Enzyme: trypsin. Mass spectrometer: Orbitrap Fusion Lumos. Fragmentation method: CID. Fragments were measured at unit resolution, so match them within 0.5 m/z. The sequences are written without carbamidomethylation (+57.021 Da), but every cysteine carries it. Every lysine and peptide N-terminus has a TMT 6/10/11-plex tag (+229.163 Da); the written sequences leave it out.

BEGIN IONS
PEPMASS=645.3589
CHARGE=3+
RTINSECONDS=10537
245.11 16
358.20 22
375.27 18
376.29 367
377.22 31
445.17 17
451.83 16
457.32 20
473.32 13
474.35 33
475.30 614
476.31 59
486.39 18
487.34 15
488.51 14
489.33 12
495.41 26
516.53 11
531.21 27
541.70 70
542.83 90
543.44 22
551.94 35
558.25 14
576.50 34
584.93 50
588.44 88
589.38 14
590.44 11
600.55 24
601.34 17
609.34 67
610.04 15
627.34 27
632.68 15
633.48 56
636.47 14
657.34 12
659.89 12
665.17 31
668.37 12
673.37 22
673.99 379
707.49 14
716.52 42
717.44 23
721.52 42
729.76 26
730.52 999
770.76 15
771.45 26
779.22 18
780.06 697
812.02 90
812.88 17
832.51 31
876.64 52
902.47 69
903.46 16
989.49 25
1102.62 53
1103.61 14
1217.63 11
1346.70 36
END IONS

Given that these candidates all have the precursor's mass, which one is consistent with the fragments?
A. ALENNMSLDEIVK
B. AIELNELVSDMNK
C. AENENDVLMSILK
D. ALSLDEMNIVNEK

Option A: ALENNMSLDEIVK. Looking at matched b and y ions, we get 15 for A, 3 for B, 6 for C and 6 for D.

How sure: firm
Labelled peaks: 376.29 = y(1), 475.30 = y(2), 588.44 = y(3), 832.51 = y(5), 543.44 = b(3), 771.45 = b(5), 902.47 = b(6), 989.49 = b(7), 495.41 = b(7)++, 1102.62 = b(8), 551.94 = b(8)++, 1217.63 = b(9), 609.34 = b(9)++, 1346.70 = b(10), 673.99 = b(10)++, 730.52 = b(11)++, 780.06 = b(12)++, 358.20 = y(1)-H2O, 542.83 = b(8)-H2O++, 600.55 = b(9)-H2O++, 721.52 = b(11)-H2O++, 377.22 = y(1) isotope, 476.31 = y(2) isotope, 589.38 = y(3) isotope, 903.46 = b(6) isotope, 1103.61 = b(8) isotope